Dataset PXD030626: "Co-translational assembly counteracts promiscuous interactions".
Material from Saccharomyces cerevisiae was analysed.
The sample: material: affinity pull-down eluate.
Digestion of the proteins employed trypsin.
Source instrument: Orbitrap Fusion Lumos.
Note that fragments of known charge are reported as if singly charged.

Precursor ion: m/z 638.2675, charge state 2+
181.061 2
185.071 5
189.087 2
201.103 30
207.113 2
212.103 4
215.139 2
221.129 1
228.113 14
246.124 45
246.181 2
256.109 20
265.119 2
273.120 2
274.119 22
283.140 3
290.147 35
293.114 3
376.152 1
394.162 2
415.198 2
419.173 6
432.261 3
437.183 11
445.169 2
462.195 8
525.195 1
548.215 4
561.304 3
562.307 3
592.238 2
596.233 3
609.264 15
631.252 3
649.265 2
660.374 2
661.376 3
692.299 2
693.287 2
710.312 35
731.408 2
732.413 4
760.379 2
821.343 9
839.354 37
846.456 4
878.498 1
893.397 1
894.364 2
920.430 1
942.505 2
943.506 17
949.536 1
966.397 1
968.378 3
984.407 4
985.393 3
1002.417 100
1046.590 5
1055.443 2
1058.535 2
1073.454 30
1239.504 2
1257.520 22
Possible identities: {"W[+15.9949]AYETFGDDR": "90%"}
Mods: oxidation on W1; Formula: C57H74N14O20; Calculated monoisotopic mass: 1274.5204 Da; Precursor error: +0.1 ppm; Share of listed intensity explained: 72%; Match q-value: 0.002; Protein match: Acetyl-CoA carboxylase (ACC1, Q00955); Taxon: Saccharomyces cerevisiae; Stretches of unproven order: G7-D8, D9-R10
Marked peaks:
181.061 2 unassigned
185.071 5 unassigned
189.087 2 unassigned
201.103 30 unassigned
207.113 2 unassigned
212.103 4 unassigned
215.139 2 unassigned
221.129 1 unassigned
228.113 14 unassigned
246.124 45 a2
246.181 2 unassigned
256.109 20 b2-H2O
265.119 2 int YE-CO
273.120 2 y2-NH3
274.119 22 b2
283.140 3 unassigned
290.147 35 y2
293.114 3 int YE
376.152 1 int YET-H2O
394.162 2 int YET
415.198 2 unassigned
419.173 6 b3-H2O
432.261 3 unassigned
437.183 11 b3
445.169 2 y4-NH3
462.195 8 y4
525.195 1 unassigned
548.215 4 b4-H2O
561.304 3 unassigned
562.307 3 unassigned
592.238 2 y5-NH3
596.233 3 unassigned
609.264 15 y5
631.252 3 unassigned
649.265 2 b5-H2O
660.374 2 unassigned
661.376 3 unassigned
692.299 2 y6-H2O
693.287 2 y6-NH3
710.312 35 y6
731.408 2 unassigned
732.413 4 unassigned
760.379 2 unassigned
821.343 9 y7-H2O
839.354 37 y7
846.456 4 unassigned
878.498 1 unassigned
893.397 1 unassigned
894.364 2 unassigned
920.430 1 unassigned
942.505 2 unassigned
943.506 17 unassigned
949.536 1 unassigned
966.397 1 unassigned
968.378 3 b8-H2O
984.407 4 y8-H2O
985.393 3 y8-NH3
1002.417 100 y8
1046.590 5 unassigned
1055.443 2 y9-H2O
1058.535 2 unassigned
1073.454 30 y9
1239.504 2 unassigned
1257.520 22 unassigned